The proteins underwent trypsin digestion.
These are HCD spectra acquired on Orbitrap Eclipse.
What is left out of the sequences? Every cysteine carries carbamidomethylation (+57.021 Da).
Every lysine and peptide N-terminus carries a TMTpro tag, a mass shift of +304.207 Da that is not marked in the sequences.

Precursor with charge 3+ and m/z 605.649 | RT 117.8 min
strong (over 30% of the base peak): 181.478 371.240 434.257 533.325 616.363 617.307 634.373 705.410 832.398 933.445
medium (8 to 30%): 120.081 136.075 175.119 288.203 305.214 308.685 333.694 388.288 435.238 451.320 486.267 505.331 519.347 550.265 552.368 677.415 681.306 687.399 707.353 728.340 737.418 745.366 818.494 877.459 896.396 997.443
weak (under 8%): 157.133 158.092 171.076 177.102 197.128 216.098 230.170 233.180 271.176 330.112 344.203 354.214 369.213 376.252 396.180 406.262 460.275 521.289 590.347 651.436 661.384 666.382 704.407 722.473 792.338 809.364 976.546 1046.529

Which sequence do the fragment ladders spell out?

With a charge of 3+, the precursor at m/z 605.649 amounts to 1813.925 Da as a neutral molecule.

y series, read from the C-terminus, starting from water plus a proton (19.018):
y1 175.119: +156.101 = R
y2 288.203: +113.084 = L/I
y3 435.238: +147.035 = M(+15.99)
y4 550.265: +115.027 = D
y5 681.306: +131.041 = M
y6 809.364: +128.058 = Q
y7 896.396: +87.032 = S
y8 997.443: +101.047 = T
From the last y ion to the intact peptide (MH+): 817.49 = residues not identified by this step

The b ladder begins at 1.007 (a proton) and is read from the N-terminus:
b1 434.257: +433.250 = E with the terminal +304.21
b2 533.325: +99.068 = V
b3 634.373: +101.048 = T
b4 705.410: +71.037 = A
b5 818.494: +113.084 = L/I

matched_peptide = EVTALTSQMDM[Oxidation]LR; calculated_mass = 1813.924 Da. The steps do not tell L from I, so the letters chosen there are not shown by the ladders.

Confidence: 0.99
Fragment assignments:
175.12 y1
288.20 y2
435.24 y3
550.27 y4
681.31 y5
809.36 y6
896.40 y7
997.44 y8
434.26 b1
533.33 b2
634.37 b3
705.41 b4
818.49 b5
158.09 y1-NH3
271.18 y2-NH3
371.24 y3-CH4SO
486.27 y4-CH4SO
617.31 y5-CH4SO
745.37 y6-CH4SO
792.34 y6-NH3
396.18 y6-H2O^2+
832.40 y7-CH4SO
933.45 y8-CH4SO
1046.53 y9-CH4SO
616.36 b3-H2O
687.40 b4-H2O
406.26 a1
505.33 a2
677.42 a4
216.10 internal SQ
305.21 intact tag